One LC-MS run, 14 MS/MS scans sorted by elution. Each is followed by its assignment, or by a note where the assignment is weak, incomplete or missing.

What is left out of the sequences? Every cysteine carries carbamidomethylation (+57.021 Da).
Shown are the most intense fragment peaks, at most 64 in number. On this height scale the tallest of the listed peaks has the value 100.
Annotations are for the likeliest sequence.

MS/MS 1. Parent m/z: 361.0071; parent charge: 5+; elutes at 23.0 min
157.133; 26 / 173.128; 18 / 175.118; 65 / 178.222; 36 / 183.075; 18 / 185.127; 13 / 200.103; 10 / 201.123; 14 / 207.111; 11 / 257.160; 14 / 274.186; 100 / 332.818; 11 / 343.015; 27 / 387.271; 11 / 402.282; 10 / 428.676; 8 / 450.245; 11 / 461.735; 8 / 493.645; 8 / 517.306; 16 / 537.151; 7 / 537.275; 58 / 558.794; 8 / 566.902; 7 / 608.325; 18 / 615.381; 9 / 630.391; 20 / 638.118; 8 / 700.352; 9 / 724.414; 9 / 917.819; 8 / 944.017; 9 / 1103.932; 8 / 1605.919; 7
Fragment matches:
175.118 → y1 +R
274.186 → y2 +V
387.271 → y3 +I
615.381 → y5 +EV
200.103 → b2 +AQ
537.275 → b10^2
257.160 → y2-17
183.075 → b2-17
173.128 → int. SI-28
201.123 → int. SI
Peptide candidates:
1. AQGVSIHDKHIEVIVR (0.90)
Elemental formula: C79H133N25O23; Monoisotopic mass: 1800.0006 Da; Intensity explained: 51%; Protein match: DNA-directed RNA polymerase subunit beta' (rpoC, A0QS66); Organism: Mycolicibacterium smegmatis

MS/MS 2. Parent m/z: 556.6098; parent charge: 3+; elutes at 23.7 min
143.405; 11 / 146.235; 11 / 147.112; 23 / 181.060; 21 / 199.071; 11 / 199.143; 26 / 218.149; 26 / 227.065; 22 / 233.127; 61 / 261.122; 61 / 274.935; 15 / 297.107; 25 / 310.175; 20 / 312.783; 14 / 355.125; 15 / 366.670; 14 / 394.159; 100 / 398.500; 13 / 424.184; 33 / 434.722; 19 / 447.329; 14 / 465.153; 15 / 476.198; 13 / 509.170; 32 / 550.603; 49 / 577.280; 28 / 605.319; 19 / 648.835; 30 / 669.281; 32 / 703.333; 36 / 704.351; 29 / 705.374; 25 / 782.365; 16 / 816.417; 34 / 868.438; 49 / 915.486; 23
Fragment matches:
147.112 → y1 +K
218.149 → y2 +A
577.280 → y5 +TEE
705.374 → y6 +K
868.438 → y7 +Y
434.722 → y7^2
605.319 → y10^2 +DLI
648.835 → y11^2 +S
704.351 → y12-17^2
227.065 → b2-17
355.125 → b3-17
669.281 → b6-18
782.365 → b7-18
550.603 → p-18^3
Peptide candidates:
1. QDQSDLIYKTEEAK (0.99)
Elemental formula: C71H114N18O28; Monoisotopic mass: 1666.8050 Da; Intensity explained: 39%; Protein match: Protein translocase subunit SecA 1 (secA1, P71533); Organism: Mycolicibacterium smegmatis

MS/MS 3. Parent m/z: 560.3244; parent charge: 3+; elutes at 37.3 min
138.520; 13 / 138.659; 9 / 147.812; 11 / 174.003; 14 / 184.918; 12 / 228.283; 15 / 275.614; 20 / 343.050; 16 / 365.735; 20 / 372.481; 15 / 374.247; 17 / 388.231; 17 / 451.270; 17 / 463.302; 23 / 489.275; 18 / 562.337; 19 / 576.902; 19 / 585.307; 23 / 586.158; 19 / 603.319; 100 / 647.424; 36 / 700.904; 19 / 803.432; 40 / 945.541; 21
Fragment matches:
388.231 → y4
489.275 → y5 +T
603.319 → y6 +N
803.432 → y8 +SL
463.302 → b4
647.424 → b6 +LA
585.307 → y6-18
365.735 → b7-18^2
945.541 → b9-18
Peptide candidates:
1. VHLLLATQSLNTGGVR (0.90)
Elemental formula: C73H127N23O22; Monoisotopic mass: 1677.9526 Da; Intensity explained: 56%; Protein match: FtsK domain-containing protein (MSMEI_0062, I7G2E5); Organism: Mycolicibacterium smegmatis

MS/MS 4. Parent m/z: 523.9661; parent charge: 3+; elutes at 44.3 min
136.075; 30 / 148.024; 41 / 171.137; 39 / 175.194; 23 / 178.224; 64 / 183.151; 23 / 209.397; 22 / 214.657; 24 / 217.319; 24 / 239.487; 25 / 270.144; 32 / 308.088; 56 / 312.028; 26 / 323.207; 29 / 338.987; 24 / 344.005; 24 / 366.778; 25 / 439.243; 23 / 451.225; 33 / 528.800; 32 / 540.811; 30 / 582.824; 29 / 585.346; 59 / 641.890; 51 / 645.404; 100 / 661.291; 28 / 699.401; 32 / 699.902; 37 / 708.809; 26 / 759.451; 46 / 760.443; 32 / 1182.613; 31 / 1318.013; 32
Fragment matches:
528.800 → y9^2
585.346 → y10^2 +L
641.890 → y11^2 +L
699.401 → y12^2 +D
699.902 → y12^2 isotope
Peptide candidates:
1. ATDLLGGRVQWVVR (0.90)
Elemental formula: C70H116N22O19; Monoisotopic mass: 1568.8787 Da; Intensity explained: 18%; Protein match: Adenylosuccinate synthetase (purA, A0QQH7); Organism: Mycolicibacterium smegmatis

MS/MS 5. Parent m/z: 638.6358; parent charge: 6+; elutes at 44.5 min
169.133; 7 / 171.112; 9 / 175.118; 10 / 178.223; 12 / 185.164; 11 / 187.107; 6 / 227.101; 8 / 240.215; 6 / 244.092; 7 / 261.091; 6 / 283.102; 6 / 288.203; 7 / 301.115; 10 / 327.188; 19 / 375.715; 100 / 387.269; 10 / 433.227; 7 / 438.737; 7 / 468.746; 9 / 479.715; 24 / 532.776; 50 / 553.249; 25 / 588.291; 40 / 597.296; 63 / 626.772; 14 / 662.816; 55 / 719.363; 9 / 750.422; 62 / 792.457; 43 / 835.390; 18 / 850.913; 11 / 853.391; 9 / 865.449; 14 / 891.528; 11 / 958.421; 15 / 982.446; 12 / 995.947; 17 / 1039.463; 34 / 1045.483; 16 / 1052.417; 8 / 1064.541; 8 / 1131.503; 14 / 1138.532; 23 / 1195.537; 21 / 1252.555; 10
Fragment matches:
175.118 → y1 +R
288.203 → y2 +L
387.269 → y3 +V
327.188 → y5^2 +HE
750.422 → y6 +P
375.715 → y6^2
865.449 → y7 +D
433.227 → y7^2
468.746 → y8^2 +A
1064.541 → y10 +GA
532.776 → y10^2
597.296 → y11^2 +E
662.816 → y12^2 +M
719.363 → y13^2 +L
982.446 → b9
1039.463 → b10 +G
1138.532 → b11 +V
995.947 → b19^2
1045.483 → b20^2 +V
1131.503 → b22^2 +GD
1195.537 → b23^2 +Q
588.291 → y11-18^2
835.390 → b8-18
185.164 → a2
244.092 → int. DQ
261.091 → int. ME
301.115 → int. GDQ
Peptide candidates:
1. VITHEDGTEGVLSDGDHVEVGDQLMEGAADPHEVLR (0.99)
Elemental formula: C160H252N46O61S; Monoisotopic mass: 3825.7752 Da; Intensity explained: 74%; Protein match: DNA-directed RNA polymerase subunit beta' (rpoC, A0QS66); Organism: Mycolicibacterium smegmatis

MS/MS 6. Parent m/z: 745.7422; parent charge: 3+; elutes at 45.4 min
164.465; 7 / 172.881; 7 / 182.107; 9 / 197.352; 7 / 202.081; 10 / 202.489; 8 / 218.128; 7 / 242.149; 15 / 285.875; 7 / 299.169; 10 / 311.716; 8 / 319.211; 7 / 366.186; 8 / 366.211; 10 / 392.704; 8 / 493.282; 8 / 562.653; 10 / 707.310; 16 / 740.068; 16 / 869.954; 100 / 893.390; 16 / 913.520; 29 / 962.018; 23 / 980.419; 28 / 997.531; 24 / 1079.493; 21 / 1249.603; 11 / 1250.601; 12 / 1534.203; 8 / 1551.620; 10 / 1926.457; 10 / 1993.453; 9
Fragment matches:
869.954 → y16^2
962.018 → y18^2 +AI
997.531 → y19^2 +A
242.149 → b2 +QL
366.211 → b4-18
740.068 → p-17^3
Peptide candidates:
1. QLAAIPATREPQTIDLDGLGR (0.60)
Looks chimeric with: LQGIVSWGSGCAQK/2 at m/z 745.87, with b3 299.169, y7 707.310, y8 893.390, y9 980.419, y10 1079.493, y12 1249.603

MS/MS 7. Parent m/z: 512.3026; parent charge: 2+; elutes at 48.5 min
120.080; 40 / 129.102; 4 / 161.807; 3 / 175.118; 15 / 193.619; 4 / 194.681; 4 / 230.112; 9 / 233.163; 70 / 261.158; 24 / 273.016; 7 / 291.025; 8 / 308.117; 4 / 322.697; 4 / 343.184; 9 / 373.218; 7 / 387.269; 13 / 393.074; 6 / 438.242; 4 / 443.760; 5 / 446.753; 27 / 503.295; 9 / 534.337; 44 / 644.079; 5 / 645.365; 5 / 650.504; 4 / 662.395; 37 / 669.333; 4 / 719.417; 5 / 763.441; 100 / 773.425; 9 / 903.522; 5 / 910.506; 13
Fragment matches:
175.118 → y1 +R
387.269 → y3 +VI
534.337 → y4 +F
662.395 → y5 +Q
763.441 → y6 +T
910.506 → y7 +F
261.158 → b2 +LF
645.365 → y5-17
373.218 → y6-18^2
446.753 → y7-18^2
233.163 → a2
503.295 → p-18^2
230.112 → int. TQ
120.080 → Imm-F
Peptide candidates:
1. LFTQFVIR (0.99)
Elemental formula: C50H78N12O11; Monoisotopic mass: 1022.5913 Da; Intensity explained: 82%; Protein match: ESX-1 secretion system protein EccE1 (eccE1, A0QNL0); Organism: Mycolicibacterium smegmatis

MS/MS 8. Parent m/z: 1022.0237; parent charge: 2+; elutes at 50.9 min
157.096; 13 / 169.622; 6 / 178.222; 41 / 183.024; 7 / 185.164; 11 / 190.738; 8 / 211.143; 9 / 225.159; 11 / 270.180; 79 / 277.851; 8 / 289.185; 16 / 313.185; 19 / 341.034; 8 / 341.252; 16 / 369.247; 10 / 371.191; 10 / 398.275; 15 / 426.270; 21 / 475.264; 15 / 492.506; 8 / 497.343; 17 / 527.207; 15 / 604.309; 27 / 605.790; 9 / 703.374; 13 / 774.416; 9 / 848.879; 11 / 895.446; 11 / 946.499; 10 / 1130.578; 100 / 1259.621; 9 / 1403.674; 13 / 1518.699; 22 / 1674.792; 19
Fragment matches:
289.185 → y3 +AAK
475.264 → y4 +W
604.309 → y5 +E
703.374 → y6 +V
774.416 → y7 +A
946.499 → y9 +TA
1130.578 → y11 +PS
1259.621 → y12 +E
1403.674 → y14 +GS
1518.699 → y15 +D
1674.792 → y17 +GV
157.096 → b2 +GV
270.180 → b3 +L
369.247 → b4 +V
426.270 → b5 +G
895.446 → b10-18
341.252 → a4
398.275 → a5
371.191 → int. VGVD
Peptide candidates:
1. GVLVGVDGSEPSTAAVEWAAK (0.99)
Elemental formula: C90H143N23O31; Monoisotopic mass: 2042.0320 Da; Intensity explained: 69%; Protein match: UspA domain protein (MSMEI_3854, I7G3Z3); Organism: Mycolicibacterium smegmatis

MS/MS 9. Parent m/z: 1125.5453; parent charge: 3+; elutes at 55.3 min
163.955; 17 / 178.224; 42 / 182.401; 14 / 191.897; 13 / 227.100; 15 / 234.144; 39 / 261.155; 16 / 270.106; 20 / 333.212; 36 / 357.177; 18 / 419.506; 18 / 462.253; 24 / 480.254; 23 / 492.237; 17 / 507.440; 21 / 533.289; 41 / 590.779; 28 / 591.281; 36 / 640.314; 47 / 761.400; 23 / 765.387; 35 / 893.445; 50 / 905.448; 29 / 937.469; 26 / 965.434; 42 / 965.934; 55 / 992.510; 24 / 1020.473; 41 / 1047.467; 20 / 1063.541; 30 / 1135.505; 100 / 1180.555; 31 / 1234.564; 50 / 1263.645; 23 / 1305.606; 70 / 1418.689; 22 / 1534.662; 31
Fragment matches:
234.144 → y2 +SK
333.212 → y3 +V
462.253 → y4 +E
533.289 → y5 +A
761.400 → y7 +EV
905.448 → y9 +SG
1020.473 → y10 +D
1135.505 → y11 +D
1234.564 → y12 +V
1305.606 → y13 +A
1418.689 → y14 +L
937.469 → b9
1180.555 → b11 +DQ
590.779 → b11^2
640.314 → b12^2 +V
270.106 → b3-18
227.100 → int. PE
357.177 → int. LGGE
480.254 → int. PRPE
591.281 → b11^2 isotope
Peptide candidates:
1. ATDPRPEVADQVASLGGEYLAVDDSGEVAEVSK (0.90)
Elemental formula: C143H228N38O56; Monoisotopic mass: 3373.6161 Da; Intensity explained: 61%

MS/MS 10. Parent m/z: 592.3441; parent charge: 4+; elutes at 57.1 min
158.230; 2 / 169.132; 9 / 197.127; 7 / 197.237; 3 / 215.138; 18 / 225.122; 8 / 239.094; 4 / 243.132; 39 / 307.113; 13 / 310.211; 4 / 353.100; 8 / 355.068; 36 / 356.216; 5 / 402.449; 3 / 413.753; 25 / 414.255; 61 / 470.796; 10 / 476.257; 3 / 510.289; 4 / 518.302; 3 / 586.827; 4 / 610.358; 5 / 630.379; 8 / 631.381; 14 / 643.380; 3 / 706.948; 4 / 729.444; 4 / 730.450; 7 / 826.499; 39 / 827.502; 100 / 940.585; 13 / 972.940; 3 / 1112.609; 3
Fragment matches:
476.257 → y4
586.827 → y11^2
643.380 → y12^2 +L
518.302 → y20^4
197.127 → b4-17^2
Peptide candidates:
1. AKPLLTASAEVLNAVNAVKPFGR (0.60)

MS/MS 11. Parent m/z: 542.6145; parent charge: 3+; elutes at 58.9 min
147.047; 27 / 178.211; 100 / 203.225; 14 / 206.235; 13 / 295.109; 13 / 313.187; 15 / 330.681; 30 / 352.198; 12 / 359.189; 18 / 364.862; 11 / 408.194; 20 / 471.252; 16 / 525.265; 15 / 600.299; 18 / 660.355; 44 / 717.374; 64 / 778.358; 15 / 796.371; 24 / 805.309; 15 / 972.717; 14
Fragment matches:
660.355 → y6
330.681 → y6^2
717.374 → y7 +G
359.189 → y7^2
295.109 → b2 +M[+15.9949]F
408.194 → b3 +L
796.371 → b7
778.358 → b7-18
313.187 → int. PSK
Peptide candidates:
1. M[+15.9949]FLSMLGIGPSKTEV (0.90)
Elemental formula: C72H120N16O22S2; Monoisotopic mass: 1624.8205 Da; Intensity explained: 49%; Protein match: Uncharacterized protein (MSMEI_5730, I7GFU6); Organism: Mycolicibacterium smegmatis

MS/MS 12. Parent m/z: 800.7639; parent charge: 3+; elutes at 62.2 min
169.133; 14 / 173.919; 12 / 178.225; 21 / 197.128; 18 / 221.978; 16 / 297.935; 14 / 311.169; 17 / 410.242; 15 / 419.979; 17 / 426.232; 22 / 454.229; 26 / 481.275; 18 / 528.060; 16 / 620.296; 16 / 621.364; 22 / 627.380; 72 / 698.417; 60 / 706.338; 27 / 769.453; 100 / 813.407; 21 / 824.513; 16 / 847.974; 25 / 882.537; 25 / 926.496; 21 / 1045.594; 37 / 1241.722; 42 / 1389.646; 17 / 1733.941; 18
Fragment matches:
627.380 → y7
698.417 → y8 +A
769.453 → y9 +A
882.537 → y10 +I
1045.594 → y11 +Y
1241.722 → y13 +PV
621.364 → y13^2
847.974 → y18^2
706.338 → b7
311.169 → b4-18
169.133 → int. VP-28
197.128 → int. VP
454.229 → int. PEGGI
Peptide candidates:
1. GASIYDVPEGGIPVYIAAGGPVVAK (0.90)
Elemental formula: C111H174N26O33; Monoisotopic mass: 2399.2737 Da; Intensity explained: 65%; Protein match: F420-dependent glucose-6-phosphate dehydrogenase (fgd, A0QQJ4); Organism: Mycolicibacterium smegmatis

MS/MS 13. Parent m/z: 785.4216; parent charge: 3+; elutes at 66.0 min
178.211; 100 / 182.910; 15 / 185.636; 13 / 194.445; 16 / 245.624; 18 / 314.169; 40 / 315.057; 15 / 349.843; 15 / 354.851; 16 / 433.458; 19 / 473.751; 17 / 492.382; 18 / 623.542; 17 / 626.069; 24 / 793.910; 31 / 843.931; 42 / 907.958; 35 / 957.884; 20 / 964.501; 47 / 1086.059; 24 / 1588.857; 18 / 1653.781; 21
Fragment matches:
843.931 → y15^2
907.958 → y16^2 +Q
964.501 → y17^2 +L
314.169 → b3 +LAE
Peptide candidates:
1. LAEILQTLFTGYGDRPALGYR (0.60)

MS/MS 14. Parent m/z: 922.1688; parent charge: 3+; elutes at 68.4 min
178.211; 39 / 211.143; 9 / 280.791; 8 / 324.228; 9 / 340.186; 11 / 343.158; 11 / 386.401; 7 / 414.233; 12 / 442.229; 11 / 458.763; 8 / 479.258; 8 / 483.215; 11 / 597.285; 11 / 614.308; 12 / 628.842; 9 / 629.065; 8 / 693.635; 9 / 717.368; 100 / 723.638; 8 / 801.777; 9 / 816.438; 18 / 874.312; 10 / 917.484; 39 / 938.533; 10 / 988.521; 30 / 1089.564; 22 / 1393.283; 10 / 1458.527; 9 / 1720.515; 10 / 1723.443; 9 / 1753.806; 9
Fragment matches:
717.368 → y6
816.438 → y7 +V
917.484 → y8 +T
988.521 → y9 +A
1089.564 → y10 +T
343.158 → b3 +LDN
442.229 → b4 +V
614.308 → b6 +TA
597.285 → b6-17
414.233 → a4
211.143 → int. PL
324.228 → int. PLI
340.186 → int. PLE
Peptide candidates:
1. LDNVTAPLISQAPLELTATVPCSVVR (0.90)
Elemental formula: C121H206N32O39S; Monoisotopic mass: 2763.4841 Da; Intensity explained: 61%; Protein match: Probable arabinosyltransferase A (MSMEG_6389, A0R614); Organism: Mycolicibacterium smegmatis

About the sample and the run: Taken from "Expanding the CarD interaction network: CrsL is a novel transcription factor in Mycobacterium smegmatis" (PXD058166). The sample was obtained from Mycolicibacterium smegmatis. The sample: material: cells; genotype: CarD-FLAG; treatment: anhydrotetracycline induction; dose: 1 ng/mL anhydrotetracycline; time: stationary phase (24 h); medium: Middlebrook 7H9 with 0.2% glycerol and 0.05% Tween 80; extract: anti-FLAG immunoprecipitation eluate. The sample was digested using trypsin. Fragmentation by HCD; spectra measured on Orbitrap Fusion Lumos.